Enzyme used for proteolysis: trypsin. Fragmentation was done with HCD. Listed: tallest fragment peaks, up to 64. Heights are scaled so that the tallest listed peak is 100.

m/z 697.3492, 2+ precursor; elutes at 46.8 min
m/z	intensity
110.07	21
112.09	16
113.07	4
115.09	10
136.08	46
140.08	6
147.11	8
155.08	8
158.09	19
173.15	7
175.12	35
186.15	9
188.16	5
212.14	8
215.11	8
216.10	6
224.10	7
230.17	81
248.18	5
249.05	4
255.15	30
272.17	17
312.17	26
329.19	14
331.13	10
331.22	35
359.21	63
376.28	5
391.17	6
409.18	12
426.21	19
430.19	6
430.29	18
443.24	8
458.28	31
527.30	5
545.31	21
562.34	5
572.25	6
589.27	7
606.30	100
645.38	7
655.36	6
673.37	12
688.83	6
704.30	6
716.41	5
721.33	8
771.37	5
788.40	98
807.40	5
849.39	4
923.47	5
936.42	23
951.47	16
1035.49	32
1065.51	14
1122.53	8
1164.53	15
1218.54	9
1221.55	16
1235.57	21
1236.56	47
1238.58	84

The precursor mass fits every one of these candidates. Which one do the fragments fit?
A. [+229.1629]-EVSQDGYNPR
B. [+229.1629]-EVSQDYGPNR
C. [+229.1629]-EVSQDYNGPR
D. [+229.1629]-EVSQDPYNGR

C, namely [+229.1629]-EVSQDYNGPR.

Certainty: 99%
What each peak is: 175.12 is y1+ +R | 272.17 is y2+ +P | 329.19 is y3+ +G | 443.24 is y4+ +N | 606.30 is y5+ +Y | 721.33 is y6+ +D | 849.39 is y7+ +Q | 936.42 is y8+ +S | 1035.49 is y9+ +V | 359.21 is b1+ +[+229.1629]-E | 458.28 is b2+ +V | 545.31 is b3+ +S | 673.37 is b4+ +Q | 788.40 is b5+ +D | 951.47 is b6+ +Y | 1065.51 is b7+ +N | 1122.53 is b8+ +G | 158.09 is y1-NH3+ | 255.15 is y2-NH3+ | 312.17 is y3-NH3+ | 426.21 is y4-NH3+ | 589.27 is y5-NH3+ | 704.30 is y6-NH3+ | 527.30 is b3-H2O+ | 655.36 is b4-H2O+ | 771.37 is b5-NH3+ | 331.22 is a1+ | 430.29 is a2+ | 645.38 is a4+ | 923.47 is a6+ | 688.83 is precursor-NH3++ | 155.08 is int. GP | 216.10 is int. SQ | 331.13 is int. SQD | 430.19 is int. VSQD | 112.09 is imm. R-NH3 | 136.08 is imm. Y | 230.17 is cleaved tag